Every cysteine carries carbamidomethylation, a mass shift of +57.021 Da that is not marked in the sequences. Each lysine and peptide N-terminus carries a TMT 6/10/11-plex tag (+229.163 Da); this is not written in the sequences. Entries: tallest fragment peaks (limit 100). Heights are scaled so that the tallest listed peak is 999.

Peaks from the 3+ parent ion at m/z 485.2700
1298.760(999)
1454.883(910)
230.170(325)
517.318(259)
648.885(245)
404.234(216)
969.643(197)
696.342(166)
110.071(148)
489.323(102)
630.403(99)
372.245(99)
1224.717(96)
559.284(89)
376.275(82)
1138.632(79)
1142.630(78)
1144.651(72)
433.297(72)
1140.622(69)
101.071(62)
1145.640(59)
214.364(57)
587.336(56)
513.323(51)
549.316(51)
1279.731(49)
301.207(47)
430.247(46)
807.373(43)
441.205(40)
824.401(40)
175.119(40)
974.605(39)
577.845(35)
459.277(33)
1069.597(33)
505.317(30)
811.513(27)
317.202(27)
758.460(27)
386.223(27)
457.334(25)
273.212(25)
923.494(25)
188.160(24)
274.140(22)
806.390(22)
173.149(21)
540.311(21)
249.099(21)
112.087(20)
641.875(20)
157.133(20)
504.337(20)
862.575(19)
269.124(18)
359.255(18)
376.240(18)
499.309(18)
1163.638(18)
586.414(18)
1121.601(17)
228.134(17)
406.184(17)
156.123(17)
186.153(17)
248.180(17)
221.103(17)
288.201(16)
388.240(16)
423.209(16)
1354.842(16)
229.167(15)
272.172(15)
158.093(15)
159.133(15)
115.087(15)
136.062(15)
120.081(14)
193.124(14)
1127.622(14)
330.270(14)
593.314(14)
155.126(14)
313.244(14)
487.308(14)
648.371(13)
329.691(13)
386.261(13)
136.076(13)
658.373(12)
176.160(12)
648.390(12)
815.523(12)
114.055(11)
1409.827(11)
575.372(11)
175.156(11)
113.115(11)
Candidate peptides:
1. SSILQHERPAS (confidence 99%)
Modifications: only the fixed ones | Elemental formula: C59[13C]4H105N18[15N]O20 | Calculated monoisotopic mass: 1452.7888 Da | Intensity explained: 28% | Measured neutral mass: 1452.788 Da | Cleavage: one end was not made by the enzyme | Order taken from the database: E7-R8, P9-S11
Labelled peaks: 274.140 y(3)+, 559.284 y(5)+, 696.342 y(6)+, 824.401 y(7)+, 317.202 b(1)+, 404.234 b(2)+, 517.318 b(3)+, 630.403 b(4)+, 758.460 b(5)+, 806.390 y(7)-H2O+, 807.373 y(7)-NH3+, 386.223 b(2)-H2O+, 499.309 b(3)-H2O+, 1163.638 b(8)-NH3+, 376.240 a(2)+, 489.323 a(3)+, 423.209 int HER, 101.071 Q immonium, 110.071 H immonium, 112.087 R-NH3 immonium, 230.170 tag ion

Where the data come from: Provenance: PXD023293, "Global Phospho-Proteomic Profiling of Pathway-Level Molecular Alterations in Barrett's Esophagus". Source species: Homo sapiens. Recorded for this sample: material: esophageal biopsy; multiplexed: Barrett's esophagus, paired adjacent normal and non-Barrett's control biopsies. Cleavage enzyme: trypsin. Analysis was carried out on Q Exactive HF-X. The software merged each recognised isotope cluster into one peak at charge 1.